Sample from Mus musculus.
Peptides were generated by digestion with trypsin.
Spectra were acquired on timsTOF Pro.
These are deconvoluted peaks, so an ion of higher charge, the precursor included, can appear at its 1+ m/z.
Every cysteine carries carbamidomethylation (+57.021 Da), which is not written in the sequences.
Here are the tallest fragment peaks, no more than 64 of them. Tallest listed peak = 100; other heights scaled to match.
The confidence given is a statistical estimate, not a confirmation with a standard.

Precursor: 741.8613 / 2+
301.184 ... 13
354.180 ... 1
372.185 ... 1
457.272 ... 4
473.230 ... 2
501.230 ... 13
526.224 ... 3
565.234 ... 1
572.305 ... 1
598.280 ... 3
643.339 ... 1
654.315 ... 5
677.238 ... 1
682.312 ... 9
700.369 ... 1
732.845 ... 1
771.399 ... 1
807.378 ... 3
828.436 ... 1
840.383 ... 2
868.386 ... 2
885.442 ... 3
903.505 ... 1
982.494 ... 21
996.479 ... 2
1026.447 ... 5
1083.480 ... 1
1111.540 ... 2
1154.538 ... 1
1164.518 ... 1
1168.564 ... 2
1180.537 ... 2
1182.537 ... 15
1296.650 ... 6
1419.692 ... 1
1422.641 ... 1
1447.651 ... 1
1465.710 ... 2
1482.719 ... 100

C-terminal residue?
That is lysine (K).

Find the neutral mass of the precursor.
Result 1481.708 Da; calc: (m/z − 1.00728) × 2.

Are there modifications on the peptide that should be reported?
No.

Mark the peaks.
301.184 = y_3, 457.272 = y_5, 572.305 = y_6, 643.339 = y_7, 700.369 = y_8, 771.399 = y_9, 885.442 = y_11, 982.494 = y_12, 1111.540 = y_13, 1168.564 = y_14, 1296.650 = y_15, 372.185 = b_4, 501.230 = b_5, 598.280 = b_6, 840.383 = b_10, 1026.447 = b_12, 1083.480 = b_13, 1182.537 = b_14, 354.180 = b_4-H2O, 1164.518 = b_14-H2O, 1154.538 = a_14, 732.845 = precursor-H2O++, 1482.719 = precursor

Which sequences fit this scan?
* GEKGEPGGAGADGVPGK (secure, 99%)

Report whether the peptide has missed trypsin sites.
1, C-terminal to K3.

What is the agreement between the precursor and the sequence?
Since the calculated m/z is 741.8628, the error works out to -2.0 ppm.